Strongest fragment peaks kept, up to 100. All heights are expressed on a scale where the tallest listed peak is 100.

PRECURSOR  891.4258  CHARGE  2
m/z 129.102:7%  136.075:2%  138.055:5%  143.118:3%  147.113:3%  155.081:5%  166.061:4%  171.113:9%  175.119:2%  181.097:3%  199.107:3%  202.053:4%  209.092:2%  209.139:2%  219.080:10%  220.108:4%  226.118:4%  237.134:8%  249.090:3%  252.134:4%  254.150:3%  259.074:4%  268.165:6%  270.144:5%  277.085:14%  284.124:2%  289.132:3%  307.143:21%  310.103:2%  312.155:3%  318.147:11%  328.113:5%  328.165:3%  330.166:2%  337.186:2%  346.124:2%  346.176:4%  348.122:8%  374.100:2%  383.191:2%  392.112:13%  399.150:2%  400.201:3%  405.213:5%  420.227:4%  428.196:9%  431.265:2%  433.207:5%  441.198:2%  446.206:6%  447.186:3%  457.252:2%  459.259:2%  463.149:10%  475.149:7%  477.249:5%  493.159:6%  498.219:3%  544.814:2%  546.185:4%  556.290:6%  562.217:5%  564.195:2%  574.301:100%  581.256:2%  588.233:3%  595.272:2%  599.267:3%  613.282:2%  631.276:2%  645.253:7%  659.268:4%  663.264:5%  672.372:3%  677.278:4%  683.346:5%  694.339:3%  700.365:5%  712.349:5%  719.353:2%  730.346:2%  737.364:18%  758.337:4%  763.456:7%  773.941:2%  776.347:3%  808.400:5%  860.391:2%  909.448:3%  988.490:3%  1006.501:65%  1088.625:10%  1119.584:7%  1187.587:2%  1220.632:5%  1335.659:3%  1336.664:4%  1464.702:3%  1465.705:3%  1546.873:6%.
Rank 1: VAM[Oxidation]EDTLPTAYPGLC[Carbamidomethyl]K (confidence 99%)
Modified residues: oxidation on M3 and carbamidomethylation on C15; Elemental formula: C77H124N18O26S2; Calculated mass: 1780.8376 Da; Precursor error: -0.3 ppm; Explained intensity: 74%; Backbone bonds with an ion: 14 of 15; Protein match: Probable glycine dehydrogenase (decarboxylating) subunit 2 (gcvPB, B5Y9D3); Species: Coprothermobacter proteolyticus; Neutral mass: 1780.837 Da; Residues whose order the peaks leave open: V1-A2
Peaks accounted for: y1-H2O at 129.102, Imm-Y at 136.075, a2 at 143.118, y1 at 147.113, int. PG at 155.081, b2 at 171.113, int. PT-H2O at 181.097, int. PT at 199.107, int. AM[Oxidation] at 219.080, int. M[Oxidation]E-CO at 249.090, int. PTA-H2O at 252.134, b3-CH4SO at 254.150, int. M[Oxidation]E-H2O at 259.074, int. PGL at 268.165, int. PTA at 270.144, int. M[Oxidation]E at 277.085, y2-H2O at 289.132, y2 at 307.143, int. DTL-H2O at 312.155, b3 at 318.147, int. EDT-H2O at 328.113, int. DTL at 330.166, int. EDT at 346.124, int. AM[Oxidation]E at 348.122, int. M[Oxidation]ED-H2O at 374.100, b4-CH4SO at 383.191, int. M[Oxidation]ED at 392.112, y3 at 420.227, int. PGLC[Carbamidomethyl] at 428.196, int. PTAY at 433.207, b4 at 447.186, int. AM[Oxidation]ED at 463.149, y4 at 477.249, int. M[Oxidation]EDT at 493.159, b5-CH4SO at 498.219, b5 at 562.217, y5 at 574.301, b6-CH4SO at 599.267, b6-H2O at 645.253, b6 at 663.264, b7-CH4SO at 712.349, y6 at 737.364, b7-H2O at 758.337, b7 at 776.347, y7 at 808.400, y8 at 909.448, y9-H2O at 988.490, y9 at 1006.501, y10 at 1119.584, y11 at 1220.632, y12 at 1335.659, y12 iso1 at 1336.664, y13 at 1464.702, y13 iso1 at 1465.705

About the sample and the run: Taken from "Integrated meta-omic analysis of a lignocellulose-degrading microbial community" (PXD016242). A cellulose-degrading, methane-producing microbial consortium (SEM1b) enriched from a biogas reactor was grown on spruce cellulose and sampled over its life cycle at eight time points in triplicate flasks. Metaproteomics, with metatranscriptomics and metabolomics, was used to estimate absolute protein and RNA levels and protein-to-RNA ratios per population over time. Sample details: organism: SEM1b microbial consortium (Ruminiclostridium thermocellum, Coprothermobacter proteolyticus, Methanothermobacter thermautotrophicus and others); material: cells from culture; medium: spruce cellulose medium; time: 18 h. Cleavage enzyme: trypsin. Measured on Q Exactive (HCD).